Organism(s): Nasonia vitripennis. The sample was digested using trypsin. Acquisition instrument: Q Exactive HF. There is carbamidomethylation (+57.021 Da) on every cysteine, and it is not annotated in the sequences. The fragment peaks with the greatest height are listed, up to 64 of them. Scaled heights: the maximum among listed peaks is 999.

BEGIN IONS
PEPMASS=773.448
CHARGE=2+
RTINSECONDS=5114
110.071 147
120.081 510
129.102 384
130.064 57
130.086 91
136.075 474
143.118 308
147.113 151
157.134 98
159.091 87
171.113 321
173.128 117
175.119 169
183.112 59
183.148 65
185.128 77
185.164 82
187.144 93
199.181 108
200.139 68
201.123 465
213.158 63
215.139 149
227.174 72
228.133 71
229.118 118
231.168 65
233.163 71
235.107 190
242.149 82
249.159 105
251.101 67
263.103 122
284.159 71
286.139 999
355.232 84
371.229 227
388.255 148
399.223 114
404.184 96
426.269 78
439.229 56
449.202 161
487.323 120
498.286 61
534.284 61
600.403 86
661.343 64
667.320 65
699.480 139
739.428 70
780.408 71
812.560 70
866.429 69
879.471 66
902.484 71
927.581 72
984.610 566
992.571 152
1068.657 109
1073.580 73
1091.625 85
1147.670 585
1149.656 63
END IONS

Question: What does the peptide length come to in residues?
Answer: 15 amino acid residues.

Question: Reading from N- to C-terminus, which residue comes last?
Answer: Lysine, written K.

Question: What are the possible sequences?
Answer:
1) GLDIYGDIVIVAAVK	99%

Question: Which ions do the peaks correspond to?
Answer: y1-H2O (129.10), y1-NH3 (130.09), imm. Y (136.08), a2 (143.12), y1 (147.11), b2 (171.11), int IV-CO (185.16), int LD-CO (201.12), int IV (213.16), int LD (229.12), int VAA (242.15), b3 (286.14), int IVAA (355.23), y4-NH3 (371.23), y4 (388.26), b4 (399.22), int DIYG (449.20), y5 (487.32), y6 (600.40), y7 (699.48), y8 (812.56), y9 (927.58), y10 (984.61), y11 (1147.67)

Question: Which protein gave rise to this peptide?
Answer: Actin-interacting protein 1 (A0A7M7PXV1), residues 408 to 422; number of other genes with the same peptide: 1.

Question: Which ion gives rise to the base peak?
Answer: Peak m/z 286.139 -> b3: the first 3 residues (GLD), charge 1+.

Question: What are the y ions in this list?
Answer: y1, y4, y5, y6, y7, y8, y9, y10 and y11.

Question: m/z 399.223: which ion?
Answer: The signal at m/z 399.223 is annotated b4: the first 4 residues (GLDI), charge 1+.